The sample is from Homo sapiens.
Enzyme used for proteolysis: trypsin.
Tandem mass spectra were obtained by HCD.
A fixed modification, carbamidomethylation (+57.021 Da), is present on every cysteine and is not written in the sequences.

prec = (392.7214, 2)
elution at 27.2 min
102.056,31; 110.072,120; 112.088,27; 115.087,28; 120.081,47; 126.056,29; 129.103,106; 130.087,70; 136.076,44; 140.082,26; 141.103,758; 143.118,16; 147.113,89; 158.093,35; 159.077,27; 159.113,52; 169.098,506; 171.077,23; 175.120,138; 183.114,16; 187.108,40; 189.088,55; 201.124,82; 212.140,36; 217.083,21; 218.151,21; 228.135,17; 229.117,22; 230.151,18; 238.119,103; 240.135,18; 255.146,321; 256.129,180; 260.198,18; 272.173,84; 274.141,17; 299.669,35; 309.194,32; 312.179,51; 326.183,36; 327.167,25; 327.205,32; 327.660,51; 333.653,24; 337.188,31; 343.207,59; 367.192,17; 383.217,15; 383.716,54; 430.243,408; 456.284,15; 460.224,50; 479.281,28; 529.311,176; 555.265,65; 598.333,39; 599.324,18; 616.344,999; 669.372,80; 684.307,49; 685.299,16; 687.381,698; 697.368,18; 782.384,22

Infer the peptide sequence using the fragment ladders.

The neutral mass is 783.428 Da for the 2+ precursor at m/z 392.7214.

The y ions, taken from the C-terminus, build up from water plus a proton (19.018):
y1 175.120: +156.102 = R
y2 272.173: +97.053 = P
y3 343.207: +71.034 = A
y4 430.243: +87.036 = S
y5 529.311: +99.068 = V
y6 616.344: +87.033 = S
y7 687.381: +71.037 = A
Intact peptide (MH+) less the final y ion: 97.05 = P

b ions, from the N-terminus, starting at a proton (1.007):
b2 169.098: +168.091 = a gap (could be A + P, in either order)
b3 256.129: +87.031 = S

So the match is PASVSAPR, and its mass works out to 783.424 Da.

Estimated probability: 0.99
Peaks accounted for: 112.088 = R-NH3 immonium; 141.103 = a2+; 158.093 = y1-NH3+; 159.077 = int AS; 159.113 = int SV-CO; 169.098 = b2+; 175.120 = y1+; 187.108 = int SV; 228.135 = a3+; 238.119 = b3-H2O+; 255.146 = y2-NH3+; 256.129 = b3+; 272.173 = y2+; 274.141 = int SVS; 299.669 = y6-H2O++; 326.183 = y3-NH3+; 337.188 = b4-H2O+; 343.207 = y3+; 383.716 = parent-H2O++; 430.243 = y4+; 529.311 = y5+; 598.333 = y6-H2O+; 616.344 = y6+; 669.372 = y7-H2O+; 687.381 = y7+